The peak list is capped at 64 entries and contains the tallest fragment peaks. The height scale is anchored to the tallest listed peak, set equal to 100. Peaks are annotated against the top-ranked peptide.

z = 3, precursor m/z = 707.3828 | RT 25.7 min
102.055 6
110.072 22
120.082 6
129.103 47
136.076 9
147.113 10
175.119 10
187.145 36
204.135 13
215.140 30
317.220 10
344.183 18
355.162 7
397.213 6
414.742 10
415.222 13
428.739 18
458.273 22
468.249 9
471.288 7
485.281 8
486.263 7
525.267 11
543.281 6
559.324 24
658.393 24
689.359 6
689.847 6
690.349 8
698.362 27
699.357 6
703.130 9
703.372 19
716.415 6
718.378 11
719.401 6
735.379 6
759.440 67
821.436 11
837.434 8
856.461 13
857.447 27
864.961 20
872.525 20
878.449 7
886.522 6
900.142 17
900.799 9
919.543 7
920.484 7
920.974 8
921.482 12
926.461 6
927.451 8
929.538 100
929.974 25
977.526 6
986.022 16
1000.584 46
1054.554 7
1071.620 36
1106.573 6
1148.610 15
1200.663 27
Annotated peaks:
147.113	y1 +K
716.415	y6
886.522	y8 +AV
821.436	b7
878.449	b8 +G
977.526	b9 +V
129.103	y1-H2O
690.349	b6-H2O
102.055	imm(E)
110.072	imm(H)
Sequence: HLQSQNIGVQEAVDNALRK, probability 90%
Theoretical neutral mass: 2119.1134 Da
Error: +6.2 ppm
Intensity explained: 13%
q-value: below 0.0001
Organism: Nitratidesulfovibrio vulgaris
Neutral mass: 2119.127 Da
Order not shown by the fragments: H1-I7, Q10-E11, A12-V13, D14-R18

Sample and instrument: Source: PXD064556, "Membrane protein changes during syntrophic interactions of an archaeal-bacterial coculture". The study covers Nitratidesulfovibrio vulgaris str. Hildenborough and Methanococcus maripaludis S2. The sample: material: whole cells; medium: CCMA medium, anaerobic, 37 °C; time: stationary phase. Proteolysis was carried out with trypsin. The instrument was Orbitrap Exploris 480, and the fragmentation method was HCD.